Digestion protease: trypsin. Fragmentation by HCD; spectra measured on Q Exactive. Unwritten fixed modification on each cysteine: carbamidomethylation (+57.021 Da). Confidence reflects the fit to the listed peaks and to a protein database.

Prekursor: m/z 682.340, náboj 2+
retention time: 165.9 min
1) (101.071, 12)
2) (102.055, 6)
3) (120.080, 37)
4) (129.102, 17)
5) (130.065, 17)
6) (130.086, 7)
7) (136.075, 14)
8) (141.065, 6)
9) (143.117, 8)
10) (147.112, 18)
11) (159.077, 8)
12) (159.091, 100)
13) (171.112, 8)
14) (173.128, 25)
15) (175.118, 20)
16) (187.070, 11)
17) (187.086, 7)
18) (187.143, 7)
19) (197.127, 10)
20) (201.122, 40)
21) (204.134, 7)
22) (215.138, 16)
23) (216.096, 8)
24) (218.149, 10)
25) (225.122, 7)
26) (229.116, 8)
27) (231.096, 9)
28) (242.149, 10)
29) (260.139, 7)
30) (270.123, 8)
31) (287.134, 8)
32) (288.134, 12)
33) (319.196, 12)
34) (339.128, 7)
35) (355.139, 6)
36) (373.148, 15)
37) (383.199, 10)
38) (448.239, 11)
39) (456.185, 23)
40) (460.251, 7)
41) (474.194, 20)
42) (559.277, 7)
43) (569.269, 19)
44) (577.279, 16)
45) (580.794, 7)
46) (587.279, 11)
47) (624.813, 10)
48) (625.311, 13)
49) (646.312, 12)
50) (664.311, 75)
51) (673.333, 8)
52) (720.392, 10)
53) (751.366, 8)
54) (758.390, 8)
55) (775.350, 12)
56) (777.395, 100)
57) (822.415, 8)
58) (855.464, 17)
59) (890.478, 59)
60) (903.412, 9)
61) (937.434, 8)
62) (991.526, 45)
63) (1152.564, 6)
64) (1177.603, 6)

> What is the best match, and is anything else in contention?
ADWTLLSEETAK
Confidence in the match: 0.99

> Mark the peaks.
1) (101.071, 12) [?]
2) (102.055, 6) [E immonium]
3) (120.080, 37) [?]
4) (129.102, 17) [y1-H2O]
5) (130.065, 17) [?]
6) (130.086, 7) [y1-NH3]
7) (136.075, 14) [?]
8) (141.065, 6) [?]
9) (143.117, 8) [?]
10) (147.112, 18) [y1]
11) (159.077, 8) [a2]
12) (159.091, 100) [W immonium]
13) (171.112, 8) [?]
14) (173.128, 25) [?]
15) (175.118, 20) [?]
16) (187.070, 11) [b2]
17) (187.086, 7) [?]
18) (187.143, 7) [int(TL-CO)]
19) (197.127, 10) [int(TL-H2O)]
20) (201.122, 40) [y2-NH3]
21) (204.134, 7) [?]
22) (215.138, 16) [int(TL)]
23) (216.096, 8) [?]
24) (218.149, 10) [y2]
25) (225.122, 7) [?]
26) (229.116, 8) [?]
27) (231.096, 9) [int(ET)]
28) (242.149, 10) [?]
29) (260.139, 7) [int(WT-CO)]
30) (270.123, 8) [int(WT-H2O)]
31) (287.134, 8) [?]
32) (288.134, 12) [int(WT)]
33) (319.196, 12) [y3]
34) (339.128, 7) [?]
35) (355.139, 6) [b3-H2O]
36) (373.148, 15) [b3]
37) (383.199, 10) [?]
38) (448.239, 11) [y4]
39) (456.185, 23) [b4-H2O]
40) (460.251, 7) [?]
41) (474.194, 20) [b4]
42) (559.277, 7) [?]
43) (569.269, 19) [b5-H2O]
44) (577.279, 16) [y5]
45) (580.794, 7) [y10-NH3 2+]
46) (587.279, 11) [b5]
47) (624.813, 10) [?]
48) (625.311, 13) [?]
49) (646.312, 12) [?]
50) (664.311, 75) [y6]
51) (673.333, 8) [precursor-H2O 2+]
52) (720.392, 10) [?]
53) (751.366, 8) [?]
54) (758.390, 8) [?]
55) (775.350, 12) [?]
56) (777.395, 100) [y7]
57) (822.415, 8) [?]
58) (855.464, 17) [?]
59) (890.478, 59) [y8]
60) (903.412, 9) [?]
61) (937.434, 8) [?]
62) (991.526, 45) [y9]
63) (1152.564, 6) [?]
64) (1177.603, 6) [y10]

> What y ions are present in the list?
y1, y2, y3, y4, y5, y6, y7, y8, y9 and y10.

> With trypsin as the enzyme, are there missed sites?
No site was missed.

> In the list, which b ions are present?
b2, b3, b4 and b5.

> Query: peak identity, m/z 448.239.
For m/z 448.239, the assignment is y4: the last 4 residues (ETAK), charge 1+.